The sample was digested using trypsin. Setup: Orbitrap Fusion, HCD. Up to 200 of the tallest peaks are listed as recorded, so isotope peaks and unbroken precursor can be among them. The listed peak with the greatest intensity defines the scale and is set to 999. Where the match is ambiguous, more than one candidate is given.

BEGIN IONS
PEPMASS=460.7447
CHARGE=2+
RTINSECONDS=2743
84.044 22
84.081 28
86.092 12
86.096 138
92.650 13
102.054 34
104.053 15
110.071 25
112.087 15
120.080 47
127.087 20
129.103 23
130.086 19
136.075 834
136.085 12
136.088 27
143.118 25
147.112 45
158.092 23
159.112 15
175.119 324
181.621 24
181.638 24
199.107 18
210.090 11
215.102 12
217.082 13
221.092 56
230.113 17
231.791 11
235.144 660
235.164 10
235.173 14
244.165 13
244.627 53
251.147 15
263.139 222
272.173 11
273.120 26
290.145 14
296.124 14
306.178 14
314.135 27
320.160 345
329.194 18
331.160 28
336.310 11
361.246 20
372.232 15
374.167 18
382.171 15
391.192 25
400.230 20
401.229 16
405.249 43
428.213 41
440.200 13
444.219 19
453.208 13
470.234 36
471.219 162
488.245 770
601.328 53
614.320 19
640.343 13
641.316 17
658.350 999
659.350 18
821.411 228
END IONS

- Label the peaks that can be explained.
  175.119: y1+ +R | 290.145: y2+ +D | 391.192: y3+ +T | 488.245: y4+ +P | 244.627: y4++ | 601.328: y5+ +L | 658.350: y6+ +G | 821.411: y7+ +Y | 263.139: b2+ +VY | 320.160: b3+ +G | 158.092: y1-NH3+ | 273.120: y2-NH3+ | 374.167: y3-NH3+ | 470.234: y4-H2O+ | 471.219: y4-NH3+ | 640.343: y6-H2O+ | 235.144: a2+ | 199.107: int PT | 217.082: int TD | 221.092: int YG | 296.124: int PTD-H2O | 314.135: int PTD | 86.096: immonium L/I | 112.087: immonium R-NH3 | 136.075: immonium Y | 659.350: y6+ isotope

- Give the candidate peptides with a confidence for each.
  VYGLPTDR [firm]

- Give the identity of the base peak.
  For m/z 658.350, the assignment is y6+: the last 6 residues (GLPTDR), charge 1+.

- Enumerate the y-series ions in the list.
  y1, y2, y3, y4, y5, y6 and y7.

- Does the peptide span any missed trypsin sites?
  None were missed.